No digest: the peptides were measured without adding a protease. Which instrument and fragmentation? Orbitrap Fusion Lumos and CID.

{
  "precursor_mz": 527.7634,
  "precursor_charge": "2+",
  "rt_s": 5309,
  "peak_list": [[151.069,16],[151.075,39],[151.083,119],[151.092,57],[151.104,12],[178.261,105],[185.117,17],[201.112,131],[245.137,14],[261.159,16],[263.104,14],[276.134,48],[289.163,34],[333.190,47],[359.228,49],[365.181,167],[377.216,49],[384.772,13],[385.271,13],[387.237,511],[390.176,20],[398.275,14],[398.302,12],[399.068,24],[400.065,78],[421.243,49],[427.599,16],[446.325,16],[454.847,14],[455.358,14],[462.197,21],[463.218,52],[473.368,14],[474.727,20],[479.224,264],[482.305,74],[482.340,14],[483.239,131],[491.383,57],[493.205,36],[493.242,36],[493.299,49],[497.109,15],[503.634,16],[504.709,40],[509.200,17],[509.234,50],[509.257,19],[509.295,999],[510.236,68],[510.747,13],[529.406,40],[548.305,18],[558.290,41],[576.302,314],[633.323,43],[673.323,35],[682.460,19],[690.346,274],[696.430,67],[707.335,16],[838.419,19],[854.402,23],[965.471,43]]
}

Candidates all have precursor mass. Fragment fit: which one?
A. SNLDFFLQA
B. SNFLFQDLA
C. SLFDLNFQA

Best fit: C
Matches among the b and y ions: 1 for A, 1 for B and 8 for C.

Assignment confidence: secure, 99%
Explained peaks: y3+ = 365.181; internal NFQ = 390.176; y4-NH3+ = 462.197; b4+ = 463.218; y4+ = 479.224; a5+ = 548.305; b5-H2O+ = 558.290; b5+ = 576.302; b6-NH3+ = 673.323; b6+ = 690.346; y6+ = 707.335; y7+ = 854.402; b8+ = 965.471